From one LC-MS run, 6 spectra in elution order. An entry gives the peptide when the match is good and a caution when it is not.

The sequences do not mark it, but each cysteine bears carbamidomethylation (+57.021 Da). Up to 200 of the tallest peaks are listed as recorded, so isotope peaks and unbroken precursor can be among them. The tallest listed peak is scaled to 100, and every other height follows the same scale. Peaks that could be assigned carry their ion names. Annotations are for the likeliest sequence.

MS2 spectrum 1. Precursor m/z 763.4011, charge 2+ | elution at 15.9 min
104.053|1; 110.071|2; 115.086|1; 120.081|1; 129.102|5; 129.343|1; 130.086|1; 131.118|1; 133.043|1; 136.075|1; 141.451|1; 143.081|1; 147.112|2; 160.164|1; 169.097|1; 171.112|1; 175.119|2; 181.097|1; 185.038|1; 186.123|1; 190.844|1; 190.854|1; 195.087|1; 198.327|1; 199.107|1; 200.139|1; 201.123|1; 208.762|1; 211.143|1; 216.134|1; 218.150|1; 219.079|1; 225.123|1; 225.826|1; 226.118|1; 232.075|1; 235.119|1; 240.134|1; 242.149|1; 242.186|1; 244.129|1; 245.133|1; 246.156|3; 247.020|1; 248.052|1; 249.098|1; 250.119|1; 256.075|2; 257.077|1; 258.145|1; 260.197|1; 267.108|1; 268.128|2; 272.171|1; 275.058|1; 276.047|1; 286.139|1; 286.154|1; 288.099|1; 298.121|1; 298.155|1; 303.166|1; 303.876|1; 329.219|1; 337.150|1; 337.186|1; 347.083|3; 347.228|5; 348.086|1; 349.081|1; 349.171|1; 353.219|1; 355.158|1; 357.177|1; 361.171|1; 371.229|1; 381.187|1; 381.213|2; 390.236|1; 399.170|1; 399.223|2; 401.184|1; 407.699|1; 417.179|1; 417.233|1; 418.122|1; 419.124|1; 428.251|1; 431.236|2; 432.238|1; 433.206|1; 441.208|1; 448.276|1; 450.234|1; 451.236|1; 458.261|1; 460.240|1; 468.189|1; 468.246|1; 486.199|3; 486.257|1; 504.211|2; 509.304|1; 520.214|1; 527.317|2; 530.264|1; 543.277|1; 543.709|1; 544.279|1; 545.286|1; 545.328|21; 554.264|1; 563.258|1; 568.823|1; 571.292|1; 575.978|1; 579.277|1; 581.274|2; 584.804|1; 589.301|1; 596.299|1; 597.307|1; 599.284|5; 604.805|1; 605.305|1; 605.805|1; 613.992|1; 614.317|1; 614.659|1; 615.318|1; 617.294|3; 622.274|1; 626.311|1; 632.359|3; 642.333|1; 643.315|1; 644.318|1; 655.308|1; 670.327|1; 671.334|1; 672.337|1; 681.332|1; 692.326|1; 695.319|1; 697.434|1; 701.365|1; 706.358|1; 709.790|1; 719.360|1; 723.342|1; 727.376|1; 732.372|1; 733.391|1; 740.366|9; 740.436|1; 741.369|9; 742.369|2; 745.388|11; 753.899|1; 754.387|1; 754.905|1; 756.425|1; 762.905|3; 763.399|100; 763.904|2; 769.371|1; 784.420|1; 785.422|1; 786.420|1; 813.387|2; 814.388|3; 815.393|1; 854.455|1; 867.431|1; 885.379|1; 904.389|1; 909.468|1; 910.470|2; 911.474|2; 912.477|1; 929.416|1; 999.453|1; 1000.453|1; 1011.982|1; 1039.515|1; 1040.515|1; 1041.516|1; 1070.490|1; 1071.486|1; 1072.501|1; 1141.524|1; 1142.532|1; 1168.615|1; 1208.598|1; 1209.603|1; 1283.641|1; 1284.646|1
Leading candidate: unidentified

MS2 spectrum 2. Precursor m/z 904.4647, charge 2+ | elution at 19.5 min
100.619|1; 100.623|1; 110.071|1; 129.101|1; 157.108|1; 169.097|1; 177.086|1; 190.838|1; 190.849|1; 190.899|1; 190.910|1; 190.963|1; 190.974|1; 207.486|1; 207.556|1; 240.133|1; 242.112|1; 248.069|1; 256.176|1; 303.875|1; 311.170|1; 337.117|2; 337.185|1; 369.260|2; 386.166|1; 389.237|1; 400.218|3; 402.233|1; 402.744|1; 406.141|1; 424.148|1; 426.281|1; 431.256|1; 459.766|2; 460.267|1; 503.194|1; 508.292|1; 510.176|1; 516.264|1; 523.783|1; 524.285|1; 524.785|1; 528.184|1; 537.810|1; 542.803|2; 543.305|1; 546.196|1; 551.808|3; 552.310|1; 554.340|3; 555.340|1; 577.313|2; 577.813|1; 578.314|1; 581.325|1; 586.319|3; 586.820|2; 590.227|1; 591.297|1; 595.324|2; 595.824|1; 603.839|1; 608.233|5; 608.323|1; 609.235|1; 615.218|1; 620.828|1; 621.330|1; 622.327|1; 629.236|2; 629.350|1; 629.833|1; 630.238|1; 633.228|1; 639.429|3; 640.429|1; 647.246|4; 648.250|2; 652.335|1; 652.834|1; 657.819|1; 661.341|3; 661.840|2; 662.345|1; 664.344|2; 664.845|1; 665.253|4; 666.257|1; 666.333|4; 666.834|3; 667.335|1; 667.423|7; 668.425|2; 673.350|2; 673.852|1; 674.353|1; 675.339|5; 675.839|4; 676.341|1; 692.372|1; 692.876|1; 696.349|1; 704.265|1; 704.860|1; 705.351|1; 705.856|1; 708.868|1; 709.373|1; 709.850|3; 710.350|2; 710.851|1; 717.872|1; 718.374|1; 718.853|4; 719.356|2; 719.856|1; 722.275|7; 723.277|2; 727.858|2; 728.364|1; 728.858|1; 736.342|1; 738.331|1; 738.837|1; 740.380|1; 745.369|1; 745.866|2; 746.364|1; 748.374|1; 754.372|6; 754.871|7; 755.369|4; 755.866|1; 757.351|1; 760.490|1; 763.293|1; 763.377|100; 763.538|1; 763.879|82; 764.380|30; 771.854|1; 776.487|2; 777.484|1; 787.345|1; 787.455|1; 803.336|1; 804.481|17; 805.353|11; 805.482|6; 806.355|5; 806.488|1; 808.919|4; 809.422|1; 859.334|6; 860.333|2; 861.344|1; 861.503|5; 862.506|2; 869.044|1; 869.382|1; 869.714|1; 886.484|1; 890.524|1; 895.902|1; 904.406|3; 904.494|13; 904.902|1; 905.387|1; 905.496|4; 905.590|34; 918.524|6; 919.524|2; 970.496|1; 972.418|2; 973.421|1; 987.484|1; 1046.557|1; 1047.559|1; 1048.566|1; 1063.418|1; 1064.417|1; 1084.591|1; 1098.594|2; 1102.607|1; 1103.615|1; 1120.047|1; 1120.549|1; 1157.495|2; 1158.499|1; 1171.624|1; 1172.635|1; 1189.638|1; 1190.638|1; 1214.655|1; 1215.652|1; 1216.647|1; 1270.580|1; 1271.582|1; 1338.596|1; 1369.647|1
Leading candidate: unknown

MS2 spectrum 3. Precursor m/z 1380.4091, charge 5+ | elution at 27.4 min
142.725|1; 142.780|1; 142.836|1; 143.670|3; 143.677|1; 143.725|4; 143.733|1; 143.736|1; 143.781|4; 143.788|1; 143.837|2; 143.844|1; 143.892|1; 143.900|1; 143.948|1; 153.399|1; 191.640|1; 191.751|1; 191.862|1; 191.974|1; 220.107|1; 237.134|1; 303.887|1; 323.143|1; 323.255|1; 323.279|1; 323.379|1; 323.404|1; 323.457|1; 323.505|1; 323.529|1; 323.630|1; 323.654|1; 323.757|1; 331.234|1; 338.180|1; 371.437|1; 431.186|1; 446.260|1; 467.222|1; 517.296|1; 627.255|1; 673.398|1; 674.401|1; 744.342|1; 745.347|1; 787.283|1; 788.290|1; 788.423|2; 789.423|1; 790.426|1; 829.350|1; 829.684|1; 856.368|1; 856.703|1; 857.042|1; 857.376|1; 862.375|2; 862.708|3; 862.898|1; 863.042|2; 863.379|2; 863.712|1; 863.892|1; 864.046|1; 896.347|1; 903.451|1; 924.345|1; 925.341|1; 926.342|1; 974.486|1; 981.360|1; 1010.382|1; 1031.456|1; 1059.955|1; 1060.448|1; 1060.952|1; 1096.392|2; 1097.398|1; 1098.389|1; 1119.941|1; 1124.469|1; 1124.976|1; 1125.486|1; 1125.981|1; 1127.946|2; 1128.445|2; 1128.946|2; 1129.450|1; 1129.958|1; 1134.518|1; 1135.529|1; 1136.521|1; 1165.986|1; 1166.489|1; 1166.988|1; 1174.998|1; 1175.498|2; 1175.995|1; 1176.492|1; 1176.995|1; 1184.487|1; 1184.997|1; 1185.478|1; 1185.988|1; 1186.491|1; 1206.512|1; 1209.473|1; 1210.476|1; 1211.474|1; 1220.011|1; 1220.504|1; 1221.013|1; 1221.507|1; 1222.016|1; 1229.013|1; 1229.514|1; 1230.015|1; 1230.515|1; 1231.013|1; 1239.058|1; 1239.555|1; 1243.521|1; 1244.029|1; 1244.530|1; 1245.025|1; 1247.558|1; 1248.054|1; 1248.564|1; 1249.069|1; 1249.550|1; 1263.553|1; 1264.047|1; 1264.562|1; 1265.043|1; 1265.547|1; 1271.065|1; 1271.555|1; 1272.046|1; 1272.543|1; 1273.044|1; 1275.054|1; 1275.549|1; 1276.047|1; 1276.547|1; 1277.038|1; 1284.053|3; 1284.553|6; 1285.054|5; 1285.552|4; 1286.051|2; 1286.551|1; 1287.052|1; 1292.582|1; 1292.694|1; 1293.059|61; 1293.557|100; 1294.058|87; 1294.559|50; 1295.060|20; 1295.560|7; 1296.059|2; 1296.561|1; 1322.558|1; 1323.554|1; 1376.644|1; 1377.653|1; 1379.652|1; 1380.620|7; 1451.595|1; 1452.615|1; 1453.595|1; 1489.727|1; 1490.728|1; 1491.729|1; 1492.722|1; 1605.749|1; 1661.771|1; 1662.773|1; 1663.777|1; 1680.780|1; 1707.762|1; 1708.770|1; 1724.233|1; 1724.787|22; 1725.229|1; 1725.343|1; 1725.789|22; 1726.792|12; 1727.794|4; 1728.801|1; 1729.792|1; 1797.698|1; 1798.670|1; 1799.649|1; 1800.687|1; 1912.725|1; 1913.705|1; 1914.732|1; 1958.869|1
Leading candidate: none found

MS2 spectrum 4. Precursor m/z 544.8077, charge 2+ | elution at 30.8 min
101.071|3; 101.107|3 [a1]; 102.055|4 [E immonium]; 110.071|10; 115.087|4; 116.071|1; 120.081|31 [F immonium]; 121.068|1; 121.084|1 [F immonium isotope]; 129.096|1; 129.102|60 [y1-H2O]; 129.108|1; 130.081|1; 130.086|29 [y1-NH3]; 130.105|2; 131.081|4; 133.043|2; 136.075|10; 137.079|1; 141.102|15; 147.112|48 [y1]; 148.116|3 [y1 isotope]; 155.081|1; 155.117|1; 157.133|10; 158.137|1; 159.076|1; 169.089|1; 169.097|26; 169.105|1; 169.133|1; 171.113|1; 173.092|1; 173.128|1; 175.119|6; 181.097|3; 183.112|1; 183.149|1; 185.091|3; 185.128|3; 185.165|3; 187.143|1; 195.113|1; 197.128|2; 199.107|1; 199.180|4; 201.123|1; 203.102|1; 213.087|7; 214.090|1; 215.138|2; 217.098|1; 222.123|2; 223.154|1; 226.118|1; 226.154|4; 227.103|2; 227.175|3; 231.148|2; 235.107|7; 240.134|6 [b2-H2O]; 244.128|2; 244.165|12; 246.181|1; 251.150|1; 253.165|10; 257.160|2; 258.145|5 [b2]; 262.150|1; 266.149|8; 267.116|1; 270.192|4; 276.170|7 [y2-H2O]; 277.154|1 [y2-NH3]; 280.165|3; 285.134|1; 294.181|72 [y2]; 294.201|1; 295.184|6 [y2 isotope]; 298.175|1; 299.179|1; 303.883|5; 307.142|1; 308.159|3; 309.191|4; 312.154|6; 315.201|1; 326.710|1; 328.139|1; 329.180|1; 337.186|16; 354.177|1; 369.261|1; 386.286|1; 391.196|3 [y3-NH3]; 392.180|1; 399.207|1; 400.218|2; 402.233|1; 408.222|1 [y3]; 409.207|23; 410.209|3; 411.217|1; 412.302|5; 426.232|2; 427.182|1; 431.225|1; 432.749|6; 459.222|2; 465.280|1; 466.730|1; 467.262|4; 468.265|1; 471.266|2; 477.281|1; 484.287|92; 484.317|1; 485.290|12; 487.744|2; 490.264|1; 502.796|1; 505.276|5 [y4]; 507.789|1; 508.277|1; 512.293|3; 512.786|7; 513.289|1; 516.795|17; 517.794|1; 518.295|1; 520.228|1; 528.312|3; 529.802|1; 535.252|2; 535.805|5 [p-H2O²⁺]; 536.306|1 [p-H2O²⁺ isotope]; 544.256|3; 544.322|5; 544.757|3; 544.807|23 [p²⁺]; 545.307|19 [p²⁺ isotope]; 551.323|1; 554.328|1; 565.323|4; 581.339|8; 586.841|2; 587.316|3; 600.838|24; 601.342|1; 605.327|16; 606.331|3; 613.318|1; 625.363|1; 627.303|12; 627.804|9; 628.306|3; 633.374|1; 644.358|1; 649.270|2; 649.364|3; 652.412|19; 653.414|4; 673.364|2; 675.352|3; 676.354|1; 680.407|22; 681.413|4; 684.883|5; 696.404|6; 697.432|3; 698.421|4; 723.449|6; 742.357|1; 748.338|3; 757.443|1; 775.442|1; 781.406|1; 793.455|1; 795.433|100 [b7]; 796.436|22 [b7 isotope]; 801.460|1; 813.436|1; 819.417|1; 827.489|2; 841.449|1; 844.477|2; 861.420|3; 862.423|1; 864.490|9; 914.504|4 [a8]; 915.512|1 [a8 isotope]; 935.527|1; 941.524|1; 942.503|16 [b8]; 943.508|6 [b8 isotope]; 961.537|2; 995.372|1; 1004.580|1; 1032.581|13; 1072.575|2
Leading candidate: KELVNPNFK, unlikely, 30%

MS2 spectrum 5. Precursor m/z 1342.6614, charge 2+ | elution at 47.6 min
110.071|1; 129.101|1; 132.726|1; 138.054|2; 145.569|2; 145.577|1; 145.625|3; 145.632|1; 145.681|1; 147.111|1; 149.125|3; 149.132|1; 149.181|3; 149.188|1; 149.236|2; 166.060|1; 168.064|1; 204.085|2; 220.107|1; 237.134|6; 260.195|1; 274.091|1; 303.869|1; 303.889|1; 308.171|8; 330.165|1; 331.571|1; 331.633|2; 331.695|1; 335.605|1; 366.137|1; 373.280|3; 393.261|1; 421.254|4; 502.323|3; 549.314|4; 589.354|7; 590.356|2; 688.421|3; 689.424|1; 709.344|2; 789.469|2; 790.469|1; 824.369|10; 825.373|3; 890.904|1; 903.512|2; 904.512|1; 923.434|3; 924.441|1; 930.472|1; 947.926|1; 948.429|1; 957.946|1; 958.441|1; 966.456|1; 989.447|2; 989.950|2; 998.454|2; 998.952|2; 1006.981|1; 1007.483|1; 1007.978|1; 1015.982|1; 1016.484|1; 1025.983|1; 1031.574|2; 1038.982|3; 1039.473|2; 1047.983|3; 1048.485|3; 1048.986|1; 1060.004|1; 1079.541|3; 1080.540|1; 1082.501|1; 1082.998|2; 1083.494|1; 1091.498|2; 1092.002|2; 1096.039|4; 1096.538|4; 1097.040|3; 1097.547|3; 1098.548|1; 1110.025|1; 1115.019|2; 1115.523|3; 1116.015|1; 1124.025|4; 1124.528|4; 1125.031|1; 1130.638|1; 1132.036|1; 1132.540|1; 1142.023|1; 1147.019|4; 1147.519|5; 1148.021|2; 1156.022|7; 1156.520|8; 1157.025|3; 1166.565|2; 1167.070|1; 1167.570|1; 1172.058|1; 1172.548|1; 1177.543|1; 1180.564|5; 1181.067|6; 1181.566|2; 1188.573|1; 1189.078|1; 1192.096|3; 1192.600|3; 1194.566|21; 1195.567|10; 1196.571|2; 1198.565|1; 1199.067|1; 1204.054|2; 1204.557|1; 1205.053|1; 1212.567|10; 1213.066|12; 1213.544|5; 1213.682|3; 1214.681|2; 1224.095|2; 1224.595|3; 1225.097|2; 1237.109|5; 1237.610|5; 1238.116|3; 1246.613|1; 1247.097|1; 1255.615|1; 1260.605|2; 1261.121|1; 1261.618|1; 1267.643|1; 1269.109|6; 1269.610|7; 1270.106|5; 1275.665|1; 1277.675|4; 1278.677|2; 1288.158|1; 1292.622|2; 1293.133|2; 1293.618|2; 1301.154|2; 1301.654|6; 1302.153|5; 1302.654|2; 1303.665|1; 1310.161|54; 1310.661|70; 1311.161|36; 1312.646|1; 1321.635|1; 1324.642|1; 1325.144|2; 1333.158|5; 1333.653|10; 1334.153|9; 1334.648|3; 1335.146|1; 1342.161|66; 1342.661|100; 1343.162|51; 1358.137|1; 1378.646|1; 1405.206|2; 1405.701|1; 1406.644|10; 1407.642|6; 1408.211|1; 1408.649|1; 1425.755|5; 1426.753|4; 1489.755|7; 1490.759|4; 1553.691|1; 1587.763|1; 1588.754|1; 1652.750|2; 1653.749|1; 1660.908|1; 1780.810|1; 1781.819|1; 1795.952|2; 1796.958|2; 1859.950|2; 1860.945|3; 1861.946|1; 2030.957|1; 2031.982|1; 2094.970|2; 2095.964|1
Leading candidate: unidentified
A peptide near this m/z would explain some peaks: VHAIQCDVRDPDM[Oxidation]VQNTVSELIK, charge 2, m/z 1342.17; its peaks: 147.111 = y1 | 237.134 = b2 | 260.195 = y2 | 308.171 = b3 | 373.280 = y3 | 421.254 = b4 | 502.323 = y4 | 549.314 = b5 | 589.354 = y5 | 688.421 = y6 | 709.344 = b6 | 789.469 = y7 | 824.369 = b7 | 903.512 = y8 | 1031.574 = y9 | 1079.541 = b9 | 1130.638 = y10 | 1194.566 = b10 | 1277.675 = y11 | 1406.644 = b12 | 1489.755 = y13 | 1553.691 = b13 | 1652.750 = b14 | 1780.810 = b15 | 1859.950 = y16 | 2094.970 = b18

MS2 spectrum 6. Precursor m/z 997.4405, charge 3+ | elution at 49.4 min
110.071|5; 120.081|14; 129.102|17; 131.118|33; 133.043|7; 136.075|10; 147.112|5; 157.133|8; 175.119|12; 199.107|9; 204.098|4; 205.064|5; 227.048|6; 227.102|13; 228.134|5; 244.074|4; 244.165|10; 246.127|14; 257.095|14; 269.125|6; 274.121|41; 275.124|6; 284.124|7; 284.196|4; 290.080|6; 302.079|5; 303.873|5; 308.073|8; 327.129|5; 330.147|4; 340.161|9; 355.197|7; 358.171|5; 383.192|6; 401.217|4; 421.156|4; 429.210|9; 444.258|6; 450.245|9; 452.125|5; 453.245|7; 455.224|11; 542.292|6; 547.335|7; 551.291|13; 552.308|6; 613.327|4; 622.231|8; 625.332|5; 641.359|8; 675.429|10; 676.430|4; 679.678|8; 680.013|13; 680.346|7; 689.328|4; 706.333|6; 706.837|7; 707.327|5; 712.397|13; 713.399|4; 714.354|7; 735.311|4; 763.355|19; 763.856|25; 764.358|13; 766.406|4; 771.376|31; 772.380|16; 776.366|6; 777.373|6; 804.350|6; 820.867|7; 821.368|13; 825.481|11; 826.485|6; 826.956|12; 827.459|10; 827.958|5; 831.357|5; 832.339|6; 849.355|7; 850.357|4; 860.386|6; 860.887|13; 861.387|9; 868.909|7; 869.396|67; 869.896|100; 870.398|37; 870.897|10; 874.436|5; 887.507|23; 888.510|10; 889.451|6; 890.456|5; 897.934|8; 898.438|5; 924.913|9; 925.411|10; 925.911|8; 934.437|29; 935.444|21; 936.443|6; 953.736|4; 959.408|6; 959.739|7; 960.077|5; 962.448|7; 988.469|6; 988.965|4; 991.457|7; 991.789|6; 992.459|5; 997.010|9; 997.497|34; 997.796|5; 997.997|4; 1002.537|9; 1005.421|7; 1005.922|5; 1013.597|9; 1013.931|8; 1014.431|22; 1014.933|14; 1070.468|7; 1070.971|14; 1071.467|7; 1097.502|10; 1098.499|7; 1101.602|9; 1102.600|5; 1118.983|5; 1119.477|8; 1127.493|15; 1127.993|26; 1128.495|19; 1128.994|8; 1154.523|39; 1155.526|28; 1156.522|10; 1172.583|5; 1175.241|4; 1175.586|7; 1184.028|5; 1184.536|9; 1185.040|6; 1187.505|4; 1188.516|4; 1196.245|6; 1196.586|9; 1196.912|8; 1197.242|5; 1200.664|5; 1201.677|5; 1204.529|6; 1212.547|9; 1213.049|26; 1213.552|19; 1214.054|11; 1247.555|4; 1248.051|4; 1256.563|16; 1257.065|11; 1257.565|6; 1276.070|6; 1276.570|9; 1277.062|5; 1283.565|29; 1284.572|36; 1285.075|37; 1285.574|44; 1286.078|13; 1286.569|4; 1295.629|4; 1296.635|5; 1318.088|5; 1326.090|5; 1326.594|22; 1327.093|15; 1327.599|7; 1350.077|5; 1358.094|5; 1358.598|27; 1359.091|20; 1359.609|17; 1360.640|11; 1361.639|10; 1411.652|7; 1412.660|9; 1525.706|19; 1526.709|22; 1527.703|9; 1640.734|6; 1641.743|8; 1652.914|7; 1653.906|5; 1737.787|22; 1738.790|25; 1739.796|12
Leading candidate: no reliable match

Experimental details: The sample under study is from Homo sapiens. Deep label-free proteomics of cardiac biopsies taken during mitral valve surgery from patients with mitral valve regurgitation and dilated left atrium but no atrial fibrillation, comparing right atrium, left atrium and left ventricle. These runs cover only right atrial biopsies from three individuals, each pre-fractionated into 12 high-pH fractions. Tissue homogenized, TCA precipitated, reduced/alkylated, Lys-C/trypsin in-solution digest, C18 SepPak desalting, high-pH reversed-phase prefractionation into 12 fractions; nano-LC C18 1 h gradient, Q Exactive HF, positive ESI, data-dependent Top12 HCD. Experimental condition: material: right atrium biopsy; clinical group: mitral valve regurgitation; fraction: 3. The sample was digested using trypsin. Fragmentation: HCD.